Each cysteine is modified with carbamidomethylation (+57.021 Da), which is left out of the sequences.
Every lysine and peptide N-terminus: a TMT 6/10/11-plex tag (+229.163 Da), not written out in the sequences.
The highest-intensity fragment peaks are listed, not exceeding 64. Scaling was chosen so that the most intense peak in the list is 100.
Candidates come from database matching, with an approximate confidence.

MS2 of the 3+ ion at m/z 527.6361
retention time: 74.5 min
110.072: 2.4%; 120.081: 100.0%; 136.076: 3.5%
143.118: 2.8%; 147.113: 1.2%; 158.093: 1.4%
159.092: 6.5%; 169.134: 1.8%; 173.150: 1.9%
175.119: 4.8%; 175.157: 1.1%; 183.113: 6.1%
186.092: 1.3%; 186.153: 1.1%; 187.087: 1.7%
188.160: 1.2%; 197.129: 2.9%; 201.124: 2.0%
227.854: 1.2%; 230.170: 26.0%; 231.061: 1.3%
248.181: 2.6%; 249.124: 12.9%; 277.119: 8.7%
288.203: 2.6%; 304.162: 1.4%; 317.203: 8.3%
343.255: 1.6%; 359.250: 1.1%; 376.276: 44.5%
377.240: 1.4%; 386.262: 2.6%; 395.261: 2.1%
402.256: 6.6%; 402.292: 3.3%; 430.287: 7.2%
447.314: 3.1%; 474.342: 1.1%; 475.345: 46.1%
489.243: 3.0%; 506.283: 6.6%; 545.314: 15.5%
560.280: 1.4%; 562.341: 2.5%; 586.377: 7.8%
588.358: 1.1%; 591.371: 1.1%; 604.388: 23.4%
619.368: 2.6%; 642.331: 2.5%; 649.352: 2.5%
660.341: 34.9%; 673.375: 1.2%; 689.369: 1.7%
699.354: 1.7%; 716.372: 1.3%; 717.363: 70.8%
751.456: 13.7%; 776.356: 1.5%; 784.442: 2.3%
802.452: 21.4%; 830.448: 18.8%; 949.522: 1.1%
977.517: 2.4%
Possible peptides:
1. SIDDGIFEVK: 99%
Formula: C66[13C]8H119N13[15N]2O22
Precursor mass error: +0.1 ppm
Source protein: Heat shock 70 kDa protein cognate 4 (Hsc70-4, P11147)
Protein's organism: Drosophila melanogaster
Residues whose order the peaks leave open: none
Marked peaks:
110.072: 2.4% [?]; 120.081: 100.0% [imm(F)]; 136.076: 3.5% [?]
143.118: 2.8% [?]; 147.113: 1.2% [?]; 158.093: 1.4% [?]
159.092: 6.5% [?]; 169.134: 1.8% [?]; 173.150: 1.9% [?]
175.119: 4.8% [?]; 175.157: 1.1% [?]; 183.113: 6.1% [?]
186.092: 1.3% [?]; 186.153: 1.1% [?]; 187.087: 1.7% [?]
188.160: 1.2% [?]; 197.129: 2.9% [?]; 201.124: 2.0% [?]
227.854: 1.2% [?]; 230.170: 26.0% [tag ion]; 231.061: 1.3% [DD internal]
248.181: 2.6% [?]; 249.124: 12.9% [FE-CO internal]; 277.119: 8.7% [FE internal]
288.203: 2.6% [?]; 304.162: 1.4% [?]; 317.203: 8.3% [b1]
343.255: 1.6% [?]; 359.250: 1.1% [y1-NH3]; 376.276: 44.5% [y1]
377.240: 1.4% [?]; 386.262: 2.6% [?]; 395.261: 2.1% [?]
402.256: 6.6% [?]; 402.292: 3.3% [a2]; 430.287: 7.2% [b2]
447.314: 3.1% [?]; 474.342: 1.1% [?]; 475.345: 46.1% [y2]
489.243: 3.0% [?]; 506.283: 6.6% [?]; 545.314: 15.5% [b3]
560.280: 1.4% [?]; 562.341: 2.5% [?]; 586.377: 7.8% [y3-H2O]
588.358: 1.1% [?]; 591.371: 1.1% [?]; 604.388: 23.4% [y3]
619.368: 2.6% [?]; 642.331: 2.5% [b4-H2O]; 649.352: 2.5% [?]
660.341: 34.9% [b4]; 673.375: 1.2% [?]; 689.369: 1.7% [a5]
699.354: 1.7% [b5-H2O]; 716.372: 1.3% [?]; 717.363: 70.8% [b5]
751.456: 13.7% [y4]; 776.356: 1.5% [?]; 784.442: 2.3% [?]
802.452: 21.4% [a6]; 830.448: 18.8% [b6]; 949.522: 1.1% [a7]
977.517: 2.4% [b7]

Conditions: In terms of species, the sample is from Drosophila melanogaster. The proteins underwent trypsin digestion. Peptide fragmentation: HCD.